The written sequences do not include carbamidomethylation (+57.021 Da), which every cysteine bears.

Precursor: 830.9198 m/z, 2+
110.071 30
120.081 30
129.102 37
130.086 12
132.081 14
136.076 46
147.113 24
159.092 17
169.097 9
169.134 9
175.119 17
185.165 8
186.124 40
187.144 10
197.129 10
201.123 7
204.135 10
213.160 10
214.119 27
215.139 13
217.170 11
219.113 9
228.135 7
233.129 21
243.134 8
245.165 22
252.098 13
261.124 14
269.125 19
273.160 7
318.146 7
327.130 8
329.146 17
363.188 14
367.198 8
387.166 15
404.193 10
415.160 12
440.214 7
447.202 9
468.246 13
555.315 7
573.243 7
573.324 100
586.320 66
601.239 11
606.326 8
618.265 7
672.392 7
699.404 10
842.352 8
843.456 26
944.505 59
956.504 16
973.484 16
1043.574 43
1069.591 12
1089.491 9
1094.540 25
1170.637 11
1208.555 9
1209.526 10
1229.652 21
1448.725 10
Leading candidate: NGPYWVTGNVPLSEK
Certainty: 99%
PTMs: none
Formula: C76H113N19O23
Monoisotopic mass: 1659.8257 Da
Intensity explained: 44%
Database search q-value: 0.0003
Ions assigned:
129.10,y(1)-H2O
130.09,y(1)-NH3
136.08,immonium Y
147.11,y(1)
159.09,immonium W
252.10,b(3)-NH3
269.13,b(3)
318.15,internal-GPY
363.19,y(3)
415.16,b(4)-NH3
447.20,internal-PYW
555.32,y(5)-H2O
573.32,y(5)
601.24,b(5)-NH3
606.33,y(11)-H2O++
618.27,b(5)
672.39,y(6)
843.46,y(8)
944.51,y(9)
1043.57,y(10)
1229.65,y(11)

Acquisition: Digested with trypsin. The peptide ions were fragmented by HCD; the mass spectrometer was Orbitrap Exploris 480.